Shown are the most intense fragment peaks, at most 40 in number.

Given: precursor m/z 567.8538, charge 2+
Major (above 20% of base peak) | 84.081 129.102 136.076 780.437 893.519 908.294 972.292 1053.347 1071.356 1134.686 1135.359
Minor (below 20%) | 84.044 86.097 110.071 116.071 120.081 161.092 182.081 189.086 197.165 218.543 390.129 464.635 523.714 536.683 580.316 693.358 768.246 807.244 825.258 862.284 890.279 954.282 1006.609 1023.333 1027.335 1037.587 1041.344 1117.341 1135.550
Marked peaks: 182.081 y1, 580.316 y4, 780.437 y6, 893.519 y7, 1006.609 y8, 84.081 K-NH3 immonium, 86.097 L/I immonium, 136.076 Y immonium
Best hit: KLISINKRY
Reliability: confident, 99%
Elemental formula: C52H91N15O13; Precursor error: +0.9 ppm; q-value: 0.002; Protein: FAD-dependent oxidoreductase domain-containing protein 2 (FOXRED2, Q8IWF2); Species: Homo sapiens; Stretches of unproven order: S4-I5, N6-R8

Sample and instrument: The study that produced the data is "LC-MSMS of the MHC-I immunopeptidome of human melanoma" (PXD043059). This one is from Homo sapiens. Recorded for this sample: extract: MHC class I immunoprecipitated peptides. Protease digestion: not performed. Mass spectrometer used: orbitrap.